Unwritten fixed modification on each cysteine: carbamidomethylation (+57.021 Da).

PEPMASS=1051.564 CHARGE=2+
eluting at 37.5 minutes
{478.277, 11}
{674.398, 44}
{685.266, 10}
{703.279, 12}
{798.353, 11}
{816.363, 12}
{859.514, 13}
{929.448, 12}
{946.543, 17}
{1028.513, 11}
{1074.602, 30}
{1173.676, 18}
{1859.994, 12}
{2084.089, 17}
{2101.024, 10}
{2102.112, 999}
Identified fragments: 478.277 [y4], 674.398 [y6], 685.266 [b6-H2O], 703.279 [b6], 798.353 [b7-H2O], 816.363 [b7], 859.514 [y8], 929.448 [b8], 946.543 [y9], 1028.513 [b9], 1074.602 [y10], 1173.676 [y11], 1859.994 [y17], 2102.112 [precursor]
Best match: LEDDETLLVQSGKPVGVFR
Confidence: high
Could also be: none close
Calculated monoisotopic mass: 2101.1055 Da
Explained intensity: 98%
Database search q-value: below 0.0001
Neutral mass: 2101.113 Da

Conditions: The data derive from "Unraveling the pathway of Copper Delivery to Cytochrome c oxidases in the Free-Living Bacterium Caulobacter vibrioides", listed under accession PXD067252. In terms of species, the sample is from Caulobacter vibrioides NA1000. Conditions of this sample: strain: NA1000; material: whole cells. Digestion protease: trypsin. Mass spectrometer: timsTOF Pro.